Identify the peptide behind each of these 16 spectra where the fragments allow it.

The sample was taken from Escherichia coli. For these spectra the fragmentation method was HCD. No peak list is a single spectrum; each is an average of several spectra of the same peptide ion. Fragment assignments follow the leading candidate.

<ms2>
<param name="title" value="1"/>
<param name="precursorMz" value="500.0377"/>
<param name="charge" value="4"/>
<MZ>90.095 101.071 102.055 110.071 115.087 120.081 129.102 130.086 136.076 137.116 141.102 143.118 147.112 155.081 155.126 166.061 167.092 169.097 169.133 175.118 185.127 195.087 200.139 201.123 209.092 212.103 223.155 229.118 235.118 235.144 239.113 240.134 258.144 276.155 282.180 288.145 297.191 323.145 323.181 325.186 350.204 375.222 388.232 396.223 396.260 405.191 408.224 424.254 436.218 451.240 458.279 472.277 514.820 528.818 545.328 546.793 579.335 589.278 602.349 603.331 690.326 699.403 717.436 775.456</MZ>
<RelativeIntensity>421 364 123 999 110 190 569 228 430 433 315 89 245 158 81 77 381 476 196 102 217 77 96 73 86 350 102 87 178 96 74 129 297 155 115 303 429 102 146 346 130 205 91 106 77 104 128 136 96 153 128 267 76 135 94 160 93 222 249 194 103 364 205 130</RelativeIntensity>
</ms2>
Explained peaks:
| m/z | ion |
|---|---|
| 147.112 | y1 +K |
| 276.155 | y2 +E |
| 375.222 | y3 +V |
| 545.328 | y5 +GI |
| 602.349 | y6 +G |
| 699.403 | y7 +P |
| 350.204 | y7 2+ |
| 323.181 | b2 +KH[+57.0215] |
| 451.240 | b3 +Q |
| 579.335 | b4 +K |
| 775.456 | b6 +PV |
| 388.232 | b6 2+ |
| 472.277 | b8 2+ +PA |
| 528.818 | b9 2+ +L |
| 129.102 | y1-H2O |
| 130.086 | y1-NH3 |
| 258.144 | y2-H2O |
| 603.331 | y12-NH3 2+ |
| 212.103 | internal-PGG |
| 282.180 | internal-PAL |
| 325.186 | internal-PGGI |
| 396.223 | internal-PALN |
| 424.254 | internal-PGGIV |
| 101.071 | immonium Q |
| 102.055 | immonium E |
| 110.071 | immonium H |
ID: KH[+57.0215]QKPVPALNQPGGIVEK 0.60; K[+57.0215]HQKPVPALNQPGGIVEK 0.35
Too few site-determining ions to place the modification firmly.
From protein: Large ribosomal subunit protein uL24 (rplX, P60624)
Location: 44-61

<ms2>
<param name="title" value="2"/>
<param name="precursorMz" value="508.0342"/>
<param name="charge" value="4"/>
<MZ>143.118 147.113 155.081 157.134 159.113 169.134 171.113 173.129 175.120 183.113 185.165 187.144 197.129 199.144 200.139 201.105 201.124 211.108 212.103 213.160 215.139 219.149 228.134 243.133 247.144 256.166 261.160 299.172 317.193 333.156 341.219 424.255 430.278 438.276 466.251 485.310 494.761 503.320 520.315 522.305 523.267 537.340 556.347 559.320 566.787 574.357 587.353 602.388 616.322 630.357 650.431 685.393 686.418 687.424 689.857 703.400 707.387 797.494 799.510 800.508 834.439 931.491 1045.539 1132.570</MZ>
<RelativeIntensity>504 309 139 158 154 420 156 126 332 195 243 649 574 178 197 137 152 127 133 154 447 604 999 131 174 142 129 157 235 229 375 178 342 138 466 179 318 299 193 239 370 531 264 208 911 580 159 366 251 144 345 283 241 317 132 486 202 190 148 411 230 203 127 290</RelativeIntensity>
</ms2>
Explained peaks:
| m/z | ion |
|---|---|
| 147.113 | y1 +K |
| 228.134 | b2 +LN |
| 341.219 | b3 +I |
| 438.276 | b4 +P |
| 537.340 | b5 +V |
| 797.494 | b7 +IF |
| 211.108 | b2-NH3 |
| 520.315 | b5-NH3 |
| 200.139 | a2 |
| 212.103 | internal-GGP |
| 424.255 | internal-NIPV |
| 556.347 | internal-PVIFV |
ID: LNIPVIFVSGGPMEAGK[+71.0371]TK 0.90
Modified residues: propionamide on K17
From protein: Dihydroxy-acid dehydratase (ilvD, P05791)
Location: 136-154
Residues whose order the peaks leave open: L1-N2, I6-F7, V8-T18

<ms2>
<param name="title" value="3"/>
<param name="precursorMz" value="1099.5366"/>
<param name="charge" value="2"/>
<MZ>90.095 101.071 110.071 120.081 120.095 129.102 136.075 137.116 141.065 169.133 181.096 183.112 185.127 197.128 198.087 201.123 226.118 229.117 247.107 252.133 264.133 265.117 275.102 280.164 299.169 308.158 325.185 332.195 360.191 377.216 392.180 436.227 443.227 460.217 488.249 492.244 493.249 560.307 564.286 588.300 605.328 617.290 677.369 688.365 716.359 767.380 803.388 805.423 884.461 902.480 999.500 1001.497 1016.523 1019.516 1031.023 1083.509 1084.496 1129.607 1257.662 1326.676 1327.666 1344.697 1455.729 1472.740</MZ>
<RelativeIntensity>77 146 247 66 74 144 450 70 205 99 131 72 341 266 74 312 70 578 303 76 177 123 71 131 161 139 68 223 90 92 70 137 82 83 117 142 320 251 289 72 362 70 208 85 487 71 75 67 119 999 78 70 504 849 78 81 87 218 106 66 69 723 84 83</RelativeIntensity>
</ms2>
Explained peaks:
| m/z | ion |
|---|---|
| 229.117 | b2 +VE |
| 201.123 | a2 |
| 101.071 | immonium Q |
| 110.071 | immonium H |
| 136.075 | immonium Y |
ID: VEY[+42.0106]M[+15.9949]LQSQINPQLAGHGGR[+42.0106] 0.60; YGDREFDRQLTEAGTGLNR 0.15
Another sequence also explains some of the peaks.

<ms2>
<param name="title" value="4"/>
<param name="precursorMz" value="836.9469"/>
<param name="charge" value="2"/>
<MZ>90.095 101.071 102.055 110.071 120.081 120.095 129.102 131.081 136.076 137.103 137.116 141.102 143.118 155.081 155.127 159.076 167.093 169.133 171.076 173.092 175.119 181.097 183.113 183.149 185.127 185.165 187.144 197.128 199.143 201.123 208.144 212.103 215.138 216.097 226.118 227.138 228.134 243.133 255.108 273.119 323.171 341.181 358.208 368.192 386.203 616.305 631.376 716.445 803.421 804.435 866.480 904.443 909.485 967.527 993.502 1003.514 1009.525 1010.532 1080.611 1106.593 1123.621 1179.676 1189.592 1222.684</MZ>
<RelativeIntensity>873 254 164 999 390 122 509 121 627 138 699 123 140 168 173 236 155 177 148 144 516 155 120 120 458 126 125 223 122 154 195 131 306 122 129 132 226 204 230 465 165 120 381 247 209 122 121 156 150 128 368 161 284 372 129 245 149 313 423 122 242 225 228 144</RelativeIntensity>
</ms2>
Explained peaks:
| m/z | ion |
|---|---|
| 159.076 | b2 +SA |
| 216.097 | b3 +G |
| 273.119 | b4 +G |
| 386.203 | b5 +I |
| 255.108 | b4-H2O |
| 368.192 | b5-H2O |
| 1009.525 | b12-H2O |
| 1080.611 | b13-H2O |
| 131.081 | a2 |
| 358.208 | a5 |
| 143.118 | immonium K(ac) |
ID: SAGGIVLT[+42.0106]GSAAAK[+42.0106]STR[+42.0106] 0.90
Modified residues: acetylation on T8, acetylation on K14 and acetylation on R17
From protein: Co-chaperonin GroES (groES, P0A6F9)
Location: 21-37
Residues whose order the peaks leave open: S1-A2, V6-R17

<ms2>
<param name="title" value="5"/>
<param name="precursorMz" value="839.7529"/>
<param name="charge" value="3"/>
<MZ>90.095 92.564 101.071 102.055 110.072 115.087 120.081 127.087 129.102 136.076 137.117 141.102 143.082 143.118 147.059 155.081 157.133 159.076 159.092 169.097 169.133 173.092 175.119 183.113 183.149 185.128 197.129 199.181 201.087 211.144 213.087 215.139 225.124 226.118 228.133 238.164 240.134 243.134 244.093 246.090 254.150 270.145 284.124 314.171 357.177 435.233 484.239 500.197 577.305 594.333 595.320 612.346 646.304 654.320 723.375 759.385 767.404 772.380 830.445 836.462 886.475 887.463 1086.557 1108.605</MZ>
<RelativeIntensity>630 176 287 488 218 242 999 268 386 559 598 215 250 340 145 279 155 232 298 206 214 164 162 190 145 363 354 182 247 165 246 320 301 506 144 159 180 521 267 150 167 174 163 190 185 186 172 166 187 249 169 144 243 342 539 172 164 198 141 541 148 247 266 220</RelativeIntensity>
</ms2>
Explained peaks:
| m/z | ion |
|---|---|
| 357.177 | b4 |
| 159.076 | y1-NH3 |
| 101.071 | a2 |
| 159.092 | immonium W |
ID: GAIN[+0.9840]WDLMPQISIGAAGWTTLGSR[+0.9840] 0.55; GAINWDLMPQ[+0.9840]ISIGAAGWTTLGSR[+0.9840] 0.05
Too few site-determining ions to place the modification firmly.

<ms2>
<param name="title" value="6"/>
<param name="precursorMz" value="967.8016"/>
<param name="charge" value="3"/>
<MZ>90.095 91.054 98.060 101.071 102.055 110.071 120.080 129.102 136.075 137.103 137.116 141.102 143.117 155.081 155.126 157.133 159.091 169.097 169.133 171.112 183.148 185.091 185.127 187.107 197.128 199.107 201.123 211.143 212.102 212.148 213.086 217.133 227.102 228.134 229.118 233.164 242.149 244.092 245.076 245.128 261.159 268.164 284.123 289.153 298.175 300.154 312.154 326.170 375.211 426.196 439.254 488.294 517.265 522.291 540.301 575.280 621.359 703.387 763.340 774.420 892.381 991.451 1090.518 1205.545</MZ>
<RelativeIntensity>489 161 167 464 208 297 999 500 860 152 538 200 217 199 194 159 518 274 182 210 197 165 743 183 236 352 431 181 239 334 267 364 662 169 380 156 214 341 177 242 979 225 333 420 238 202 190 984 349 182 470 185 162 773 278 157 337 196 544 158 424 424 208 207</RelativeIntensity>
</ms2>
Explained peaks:
| m/z | ion |
|---|---|
| 155.126 | y1 +K[+8.0142] |
| 212.148 | y2 +G |
| 375.211 | y3 +Y |
| 488.294 | y4 +L |
| 703.387 | y7 +SGA |
| 774.420 | y8 +A |
| 137.116 | y1-H2O |
| 228.134 | internal-GGL |
| 242.149 | internal-GAL |
| 101.071 | immonium Q |
| 120.080 | immonium F |
| 136.075 | immonium Y |
| 159.091 | immonium W |
ID: FGNMSGQMRTFLDQTGGLWASGALYGK[+8.0142] 0.90
Modified residues: a heavy SILAC label on K27
From protein: NAD(P)H dehydrogenase (quinone) (wrbA, P0A8G6)
Location: 80-106
Residues whose order the peaks leave open: F1-W19, S21-A23

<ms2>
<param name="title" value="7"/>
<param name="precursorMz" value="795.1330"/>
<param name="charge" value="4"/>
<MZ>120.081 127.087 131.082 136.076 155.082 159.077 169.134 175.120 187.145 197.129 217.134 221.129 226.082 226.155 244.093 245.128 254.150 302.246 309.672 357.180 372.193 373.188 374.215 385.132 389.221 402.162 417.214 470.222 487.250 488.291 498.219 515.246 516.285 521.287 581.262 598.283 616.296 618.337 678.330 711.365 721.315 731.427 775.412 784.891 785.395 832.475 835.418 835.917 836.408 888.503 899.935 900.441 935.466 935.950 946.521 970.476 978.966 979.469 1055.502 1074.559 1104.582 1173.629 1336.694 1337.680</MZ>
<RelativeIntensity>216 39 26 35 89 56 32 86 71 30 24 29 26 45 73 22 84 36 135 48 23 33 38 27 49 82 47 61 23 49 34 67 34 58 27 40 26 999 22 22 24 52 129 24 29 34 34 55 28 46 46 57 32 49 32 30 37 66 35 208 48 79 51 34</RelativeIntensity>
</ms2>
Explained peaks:
| m/z | ion |
|---|---|
| 175.120 | y1 +R |
| 374.215 | y3 +QA |
| 521.287 | y4 +F |
| 618.337 | y5 +P |
| 309.672 | y5 2+ |
| 731.427 | y6 +I |
| 832.475 | y7 +T |
| 946.521 | y8 +N |
| 1104.582 | y10 +GT |
| 159.077 | b2 +TG |
| 979.469 | b10 |
| 131.082 | a2 |
| 217.134 | internal-PF-CO |
| 245.128 | internal-PF |
| 373.188 | internal-PFQ |
| 120.081 | immonium F |
ID: TGVALTLD[+79.9663]GATFSSETTLNNGTNTIPFQAR 0.90
Modified residues: phosphorylation on D8
Residues whose order the peaks leave open: T1-G2, V3-A10, T11-N20, G21-T22, Q28-A29

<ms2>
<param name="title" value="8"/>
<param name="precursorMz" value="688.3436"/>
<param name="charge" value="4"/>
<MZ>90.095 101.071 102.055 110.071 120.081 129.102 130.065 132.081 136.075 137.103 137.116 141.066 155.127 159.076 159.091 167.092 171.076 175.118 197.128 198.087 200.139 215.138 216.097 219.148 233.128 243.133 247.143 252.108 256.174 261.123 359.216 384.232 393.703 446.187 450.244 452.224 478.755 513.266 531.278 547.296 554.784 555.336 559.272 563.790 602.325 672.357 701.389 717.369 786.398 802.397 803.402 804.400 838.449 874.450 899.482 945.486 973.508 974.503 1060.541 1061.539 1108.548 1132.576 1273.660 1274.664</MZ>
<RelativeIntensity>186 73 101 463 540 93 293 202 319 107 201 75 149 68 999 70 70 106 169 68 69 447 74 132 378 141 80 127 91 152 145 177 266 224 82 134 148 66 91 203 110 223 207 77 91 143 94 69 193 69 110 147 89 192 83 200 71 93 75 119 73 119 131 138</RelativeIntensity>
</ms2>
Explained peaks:
| m/z | ion |
|---|---|
| 155.127 | y1 +K[+8.0142] |
| 256.174 | y2 +T |
| 384.232 | y4 +GA |
| 547.296 | y5 +Y |
| 874.450 | y9 |
| 945.486 | y10 +A |
| 1108.548 | y11 +Y |
| 252.108 | b2 +NH |
| 446.187 | b4 +GH |
| 559.272 | b5 +I |
| 672.357 | b6 +I |
| 786.398 | b7 +N |
| 393.703 | b7 2+ |
| 899.482 | b8 +I |
| 450.244 | b8 2+ |
| 478.755 | b9 2+ +G |
| 137.116 | y1-H2O |
| 513.266 | b10-H2O 2+ |
| 563.790 | b11-H2O 2+ |
| 531.278 | a5 |
| 198.087 | internal-AGS-H2O |
| 216.097 | internal-AGS |
| 233.128 | internal-PY-CO |
| 261.123 | internal-PY |
| 110.071 | immonium H |
| 136.075 | immonium Y |
| 159.091 | immonium W |
ID: NHGHIINIGSTAGSWPYAGGNVYGATK[+8.0142] 0.99
Modified residues: a heavy SILAC label on K27
From protein: NADP-dependent 3-hydroxy acid dehydrogenase YdfG (ydfG, P39831)
Location: 125-151
Residues whose order the peaks leave open: N1-H2, G3-H4, S10-P16, G19-V22, G24-A25

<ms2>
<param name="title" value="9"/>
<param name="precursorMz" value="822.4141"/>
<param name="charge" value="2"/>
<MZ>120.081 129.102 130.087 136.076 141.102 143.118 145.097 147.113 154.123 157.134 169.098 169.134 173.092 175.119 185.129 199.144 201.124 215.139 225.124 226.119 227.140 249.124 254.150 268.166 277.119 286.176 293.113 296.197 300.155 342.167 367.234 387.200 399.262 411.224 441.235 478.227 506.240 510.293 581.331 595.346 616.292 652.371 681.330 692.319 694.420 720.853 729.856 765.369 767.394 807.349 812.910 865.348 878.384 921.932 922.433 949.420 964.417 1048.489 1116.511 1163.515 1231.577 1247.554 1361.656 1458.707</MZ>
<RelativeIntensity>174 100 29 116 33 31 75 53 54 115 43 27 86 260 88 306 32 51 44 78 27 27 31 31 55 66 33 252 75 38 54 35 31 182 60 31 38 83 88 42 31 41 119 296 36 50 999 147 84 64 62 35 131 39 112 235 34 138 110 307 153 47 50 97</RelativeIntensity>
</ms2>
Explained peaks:
| m/z | ion |
|---|---|
| 175.119 | y1 +R |
| 506.240 | y4 +AME |
| 692.319 | y5 +W |
| 807.349 | y6 +D |
| 878.384 | y7 +A |
| 949.420 | y8 +A |
| 1048.489 | y9 +V |
| 1163.515 | y10 +D |
| 185.129 | b2 +IA |
| 157.134 | a2 |
ID: IAPK[+71.0371]DVAADWAMER 0.99
Modified residues: propionamide on K4
Residues whose order the peaks leave open: I1-A2, P3-K4, A11-E13

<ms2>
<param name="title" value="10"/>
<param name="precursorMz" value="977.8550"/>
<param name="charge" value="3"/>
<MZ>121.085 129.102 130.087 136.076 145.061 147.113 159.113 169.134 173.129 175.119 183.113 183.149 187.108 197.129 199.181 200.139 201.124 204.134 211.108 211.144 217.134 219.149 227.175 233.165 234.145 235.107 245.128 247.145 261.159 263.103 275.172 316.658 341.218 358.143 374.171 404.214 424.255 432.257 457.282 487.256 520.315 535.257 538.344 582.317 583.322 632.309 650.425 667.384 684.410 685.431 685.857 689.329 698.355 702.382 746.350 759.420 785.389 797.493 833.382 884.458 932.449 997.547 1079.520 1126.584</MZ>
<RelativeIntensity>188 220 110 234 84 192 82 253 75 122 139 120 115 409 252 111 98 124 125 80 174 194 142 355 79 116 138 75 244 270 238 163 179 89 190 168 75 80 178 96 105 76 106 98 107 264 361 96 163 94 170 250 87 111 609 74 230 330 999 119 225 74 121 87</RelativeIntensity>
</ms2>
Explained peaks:
| m/z | ion |
|---|---|
| 147.113 | y1 +K |
| 204.134 | y2 +G |
| 275.172 | y3 +A |
| 404.214 | y4 +E |
| 535.257 | y5 +M |
| 632.309 | y6 +P |
| 316.658 | y6 2+ |
| 689.329 | y7 +G |
| 746.350 | y8 +G |
| 833.382 | y9 +S |
| 932.449 | y10 +V |
| 1079.520 | y11 +F |
| 129.102 | y1-H2O |
| 130.087 | y1-NH3 |
| 187.108 | y2-NH3 |
| 685.857 | y14-H2O 2+ |
| 197.129 | b2-H2O |
| 341.218 | internal-LNI |
| 358.143 | internal-PME |
| 424.255 | internal-NIPV |
| 457.282 | internal-PVIF |
ID: ITPGM[+15.9949]LM[+15.9949]ASLRLNIPVIFVSGGPMEAGK 0.90
Modified residues: oxidation on M5 and oxidation on M7
From protein: Dihydroxy-acid dehydratase (ilvD, P05791)
Location: 125-152
Residues whose order the peaks leave open: I1-I17

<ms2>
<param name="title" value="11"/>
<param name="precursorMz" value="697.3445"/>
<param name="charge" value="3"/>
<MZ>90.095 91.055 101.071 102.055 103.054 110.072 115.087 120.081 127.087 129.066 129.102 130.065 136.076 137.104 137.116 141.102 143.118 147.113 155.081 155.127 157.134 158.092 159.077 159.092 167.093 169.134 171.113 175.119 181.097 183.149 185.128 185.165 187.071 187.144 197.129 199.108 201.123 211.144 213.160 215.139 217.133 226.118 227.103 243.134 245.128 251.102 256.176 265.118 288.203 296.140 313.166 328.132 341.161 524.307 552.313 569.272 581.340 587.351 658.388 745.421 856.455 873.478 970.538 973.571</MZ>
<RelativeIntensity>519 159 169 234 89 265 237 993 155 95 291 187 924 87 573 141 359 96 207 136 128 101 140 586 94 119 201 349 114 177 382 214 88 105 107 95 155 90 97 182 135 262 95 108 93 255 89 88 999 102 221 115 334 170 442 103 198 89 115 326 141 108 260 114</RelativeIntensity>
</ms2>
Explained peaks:
| m/z | ion |
|---|---|
| 175.119 | y1 +R |
| 288.203 | y2 +L |
| 587.351 | y5 +AID |
| 658.388 | y6 +A |
| 745.421 | y7 +S |
| 873.478 | y8 +Q |
| 970.538 | y9 +P |
| 158.092 | y1-NH3 |
| 856.455 | y8-NH3 |
| 129.066 | a1 |
| 101.071 | immonium Q |
| 102.055 | immonium E |
| 136.076 | immonium Y |
| 159.092 | immonium W |
ID: [+42.0106]-NWIDKEEYPQSAAIDLR 0.70; NWIDK[+42.0106]EEYPQSAAIDLR 0.20
Too few site-determining ions to place the modification firmly.

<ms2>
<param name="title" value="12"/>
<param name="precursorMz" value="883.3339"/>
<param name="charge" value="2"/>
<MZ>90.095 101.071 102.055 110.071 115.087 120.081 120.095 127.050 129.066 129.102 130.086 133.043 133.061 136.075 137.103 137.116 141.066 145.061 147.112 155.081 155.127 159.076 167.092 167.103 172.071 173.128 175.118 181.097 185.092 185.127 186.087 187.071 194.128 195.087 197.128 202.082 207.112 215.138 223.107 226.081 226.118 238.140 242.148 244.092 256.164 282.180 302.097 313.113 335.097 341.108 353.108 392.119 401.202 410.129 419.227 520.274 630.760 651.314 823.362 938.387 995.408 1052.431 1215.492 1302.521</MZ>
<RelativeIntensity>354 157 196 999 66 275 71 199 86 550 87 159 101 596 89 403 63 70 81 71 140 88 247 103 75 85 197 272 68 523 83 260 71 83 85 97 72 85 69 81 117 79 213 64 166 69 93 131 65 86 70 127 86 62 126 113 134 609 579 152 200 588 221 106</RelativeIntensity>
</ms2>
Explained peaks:
| m/z | ion |
|---|---|
| 175.118 | y1 +R |
| 341.108 | b4-H2O |
| 145.061 | a2 |
| 202.082 | a3 |
| 102.055 | immonium E |
| 136.075 | immonium Y |
ID: GN[+0.9840]GEDSYGGN[+0.9840]GDMTYAR 0.50; GNGEDSYGGN[+0.9840]GDMTYAR[+0.9840] 0.05
Too few site-determining ions to place the modification firmly.

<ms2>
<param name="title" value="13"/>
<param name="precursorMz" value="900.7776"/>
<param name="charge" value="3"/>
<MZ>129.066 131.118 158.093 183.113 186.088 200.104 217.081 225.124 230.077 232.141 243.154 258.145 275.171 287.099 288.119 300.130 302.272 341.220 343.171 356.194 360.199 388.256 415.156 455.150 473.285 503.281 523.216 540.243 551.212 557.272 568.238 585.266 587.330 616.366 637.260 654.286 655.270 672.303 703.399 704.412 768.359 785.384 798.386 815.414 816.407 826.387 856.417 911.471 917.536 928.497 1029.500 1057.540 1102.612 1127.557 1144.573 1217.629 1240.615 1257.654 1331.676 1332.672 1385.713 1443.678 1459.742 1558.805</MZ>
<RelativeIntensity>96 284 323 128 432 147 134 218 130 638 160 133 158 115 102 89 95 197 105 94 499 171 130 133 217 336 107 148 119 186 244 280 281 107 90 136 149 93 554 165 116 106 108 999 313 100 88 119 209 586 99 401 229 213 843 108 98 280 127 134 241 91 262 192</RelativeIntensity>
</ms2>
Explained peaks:
| m/z | ion |
|---|---|
| 1057.540 | y8 |
| 1144.573 | y9 +S |
| 1257.654 | y10 +L |
| 1385.713 | y12 +GA |
| 186.088 | b2 +NA |
| 300.130 | b3 +N |
| 415.156 | b4 +D |
| 585.266 | b6 +GI |
| 672.303 | b7 +S |
| 785.384 | b8 +L |
| 856.417 | b9 +A |
| 1443.678 | b15 |
| 455.150 | b5-NH3 |
| 568.238 | b6-NH3 |
| 654.286 | b7-H2O |
| 655.270 | b7-NH3 |
| 768.359 | b8-NH3 |
| 158.093 | a2 |
| 557.272 | a6 |
| 258.145 | internal-GIS |
| 287.099 | internal-NDG |
| 288.119 | internal-TEG |
| 356.194 | internal-NLQ |
ID: NANDGISLAQTTEGALSE[+57.0215]INNNLQR 0.90
Modified residues: carbamidomethylation on E18
Residues whose order the peaks leave open: N1-A2, G5-I6, Q10-E13, G14-A15, E18-R25

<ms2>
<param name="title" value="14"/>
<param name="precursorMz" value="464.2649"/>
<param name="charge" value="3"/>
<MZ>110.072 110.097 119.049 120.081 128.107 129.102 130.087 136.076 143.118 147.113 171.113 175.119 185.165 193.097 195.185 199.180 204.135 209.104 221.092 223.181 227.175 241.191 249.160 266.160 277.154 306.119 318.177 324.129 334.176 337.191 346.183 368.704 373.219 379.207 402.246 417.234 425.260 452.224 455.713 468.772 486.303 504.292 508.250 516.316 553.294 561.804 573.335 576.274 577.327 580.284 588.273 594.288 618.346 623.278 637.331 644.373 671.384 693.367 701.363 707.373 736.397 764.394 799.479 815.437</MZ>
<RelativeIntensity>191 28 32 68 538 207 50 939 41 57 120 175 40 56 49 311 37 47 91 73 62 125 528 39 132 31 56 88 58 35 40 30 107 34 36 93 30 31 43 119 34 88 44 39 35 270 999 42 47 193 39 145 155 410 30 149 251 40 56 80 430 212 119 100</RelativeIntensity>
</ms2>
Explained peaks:
| m/z | ion |
|---|---|
| 175.119 | y1 +R |
| 373.219 | y3 +PT |
| 486.303 | y4 +L |
| 671.384 | y6 +GQ |
| 799.479 | y7 +K |
| 468.772 | y8 2+ +H |
| 504.292 | y9 2+ +A |
| 561.804 | y10 2+ +D |
| 618.346 | y11 2+ +L |
| 553.294 | y10-NH3 2+ |
| 128.107 | a1 |
| 241.191 | a2 |
| 324.129 | internal-DAH |
| 452.224 | internal-DAHK |
| 110.072 | immonium H |
ID: [+42.0106]-LLDAHKGQLPTR 0.99
Modified residues: acetylation on the N-terminus
From protein: Aconitate hydratase B (acnB, P36683)
Location: 723-734
Residues whose order the peaks leave open: G7-Q8, P10-T11

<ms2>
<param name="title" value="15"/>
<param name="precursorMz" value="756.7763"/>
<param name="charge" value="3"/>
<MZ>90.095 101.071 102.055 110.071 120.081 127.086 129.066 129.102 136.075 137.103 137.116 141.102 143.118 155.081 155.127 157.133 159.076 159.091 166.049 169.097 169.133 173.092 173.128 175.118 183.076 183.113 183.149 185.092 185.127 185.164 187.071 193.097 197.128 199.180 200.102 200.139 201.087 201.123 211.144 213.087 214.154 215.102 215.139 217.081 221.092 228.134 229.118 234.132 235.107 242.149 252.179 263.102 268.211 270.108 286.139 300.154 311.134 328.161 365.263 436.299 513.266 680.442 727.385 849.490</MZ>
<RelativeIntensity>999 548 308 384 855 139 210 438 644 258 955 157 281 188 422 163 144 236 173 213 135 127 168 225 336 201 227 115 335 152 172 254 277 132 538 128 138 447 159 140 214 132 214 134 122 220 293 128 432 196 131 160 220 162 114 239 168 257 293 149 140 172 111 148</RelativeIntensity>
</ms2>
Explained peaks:
| m/z | ion |
|---|---|
| 155.127 | y1 +K[+8.0142] |
| 268.211 | y2 +L |
| 680.442 | y6 |
| 200.102 | b2 +AQ |
| 328.161 | b3 +Q |
| 137.116 | y1-H2O |
| 183.076 | b2-NH3 |
| 311.134 | b3-NH3 |
| 101.071 | immonium Q |
| 102.055 | immonium E |
ID: AQQIVDATDK[+8.0142]LAVNIGLEILK[+8.0142] 0.90
Modified residues: a heavy SILAC label on K10 and a heavy SILAC label on K21
From protein: Transaldolase B (talB, P0A870)
Location: 67-87
Residues whose order the peaks leave open: A1-Q2, I4-I15, G16-I19

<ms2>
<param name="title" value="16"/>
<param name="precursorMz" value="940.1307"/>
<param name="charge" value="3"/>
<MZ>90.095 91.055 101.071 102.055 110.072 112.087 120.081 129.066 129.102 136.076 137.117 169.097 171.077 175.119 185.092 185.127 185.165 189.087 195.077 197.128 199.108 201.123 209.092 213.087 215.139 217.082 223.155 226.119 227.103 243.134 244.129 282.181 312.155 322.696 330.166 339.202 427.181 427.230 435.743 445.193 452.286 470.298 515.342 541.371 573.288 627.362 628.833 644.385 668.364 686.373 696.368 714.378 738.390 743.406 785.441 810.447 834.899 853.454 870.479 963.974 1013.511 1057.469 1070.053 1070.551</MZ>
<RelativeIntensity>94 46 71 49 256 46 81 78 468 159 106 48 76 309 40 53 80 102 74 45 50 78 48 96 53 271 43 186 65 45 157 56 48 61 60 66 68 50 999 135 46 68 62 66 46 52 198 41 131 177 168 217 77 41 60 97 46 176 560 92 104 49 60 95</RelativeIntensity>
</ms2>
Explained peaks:
| m/z | ion |
|---|---|
| 175.119 | y1 +R |
| 515.342 | y4 +AIR |
| 644.385 | y5 +E |
| 322.696 | y5 2+ |
| 870.479 | y7 +PE |
| 435.743 | y7 2+ |
| 628.833 | y11 2+ |
| 217.082 | b2 +TD |
| 330.166 | b3 +L |
| 445.193 | b4 +D |
| 573.288 | b5 +K |
| 686.373 | b6 +L |
| 785.441 | b7 +V |
| 627.362 | y5-NH3 |
| 853.454 | y7-NH3 |
| 427.230 | y7-NH3 2+ |
| 312.155 | b3-H2O |
| 427.181 | b4-H2O |
| 668.364 | b6-H2O |
| 189.087 | a2 |
| 185.092 | internal-DP-CO |
| 185.127 | internal-AI |
| 197.128 | internal-TI-H2O |
| 199.108 | internal-PE-CO |
| 209.092 | internal-PE-H2O |
| 213.087 | internal-DP |
| 215.139 | internal-TI |
| 227.103 | internal-PE |
| 243.134 | internal-IE |
| 244.129 | internal-DK |
| 470.298 | internal-LDKL |
| 696.368 | internal-PEEAIR |
| 102.055 | immonium E |
| 112.087 | immonium R-NH3 |
ID: TDLDKLVIEM[+15.9949]E[+43.9898]TNGTIDPEEAIRR 0.45; TDLDKLVIE[+43.9898]M[+15.9949]ETNGTIDPEEAIRR 0.45
Too few site-determining ions to place the modification firmly.
From protein: DNA-directed RNA polymerase subunit alpha (rpoA, P0A7Z4)
Location: 196-219